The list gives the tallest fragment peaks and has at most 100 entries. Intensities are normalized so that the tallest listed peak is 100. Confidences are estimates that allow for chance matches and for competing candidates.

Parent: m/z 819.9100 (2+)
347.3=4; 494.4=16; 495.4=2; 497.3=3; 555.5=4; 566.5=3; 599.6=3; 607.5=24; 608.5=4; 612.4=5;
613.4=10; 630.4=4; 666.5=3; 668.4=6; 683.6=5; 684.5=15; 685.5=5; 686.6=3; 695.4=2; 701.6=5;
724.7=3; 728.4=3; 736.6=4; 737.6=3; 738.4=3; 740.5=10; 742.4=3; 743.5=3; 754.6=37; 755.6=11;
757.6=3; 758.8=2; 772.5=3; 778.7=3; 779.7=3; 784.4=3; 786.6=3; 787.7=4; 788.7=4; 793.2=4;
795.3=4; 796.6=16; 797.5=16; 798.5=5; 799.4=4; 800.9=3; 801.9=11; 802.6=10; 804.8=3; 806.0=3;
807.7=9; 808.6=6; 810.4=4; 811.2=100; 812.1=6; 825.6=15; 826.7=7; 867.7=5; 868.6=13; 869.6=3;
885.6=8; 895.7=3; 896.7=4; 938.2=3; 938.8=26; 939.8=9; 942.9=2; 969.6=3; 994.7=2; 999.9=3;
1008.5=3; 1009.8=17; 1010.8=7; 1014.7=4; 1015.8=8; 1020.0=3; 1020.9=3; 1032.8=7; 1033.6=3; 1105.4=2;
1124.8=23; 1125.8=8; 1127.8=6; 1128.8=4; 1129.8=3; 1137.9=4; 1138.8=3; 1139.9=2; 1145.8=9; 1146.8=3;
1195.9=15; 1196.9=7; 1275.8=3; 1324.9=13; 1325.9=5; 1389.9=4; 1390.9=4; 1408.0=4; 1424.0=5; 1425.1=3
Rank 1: QSVEADAIAFLFDGR, probability 99%
Chemical formula: C73H111N19O24 | Calculated monoisotopic mass: 1637.8049 Da | Bonds covered: 12 of 14 | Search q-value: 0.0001 | Protein: Small ubiquitin-related modifier (SELMODRAFT_171605, D8RHW1) | Position in protein: 58-72 | Protein's organism: Selaginella moellendorffii | Neutral mass: 1637.805 Da
Assigned peaks:
347.3 y3
494.4 y4
495.4 y4+i
607.5 y5
608.5 y5+i
612.4 b6-18
613.4 b6-17
630.4 b6
683.6 b7-18
684.5 b7-17
685.5 b7-17+i
701.6 b7
736.6 y6-18
754.6 y6
755.6 y6+i
786.6 a8
796.6 b8-18
797.5 b8-17
798.5 b8-17+i
807.7 y7-18
811.2 prec-18^2
825.6 y7
826.7 y7+i
867.7 b9-18
868.6 b9-17
869.6 b9-17+i
885.6 b9
938.8 y8
939.8 y8+i
1009.8 y9
1010.8 y9+i
1014.7 b10-18
1015.8 b10-17
1032.8 b10
1033.6 b10+i
1124.8 y10
1125.8 y10+i
1127.8 b11-18
1145.8 b11
1146.8 b11+i
1195.9 y11
1196.9 y11+i
1275.8 b12-17
1324.9 y12
1325.9 y12+i
1389.9 b13-18
1408.0 b13
1424.0 y13
1425.1 y13+i

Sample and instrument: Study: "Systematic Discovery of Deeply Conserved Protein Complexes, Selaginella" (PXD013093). Species of origin: Selaginella moellendorffii. Proteins were subjected to digestion with trypsin. The data come from Orbitrap Fusion Lumos. Fragments were measured at unit resolution, so match them within 0.5 m/z.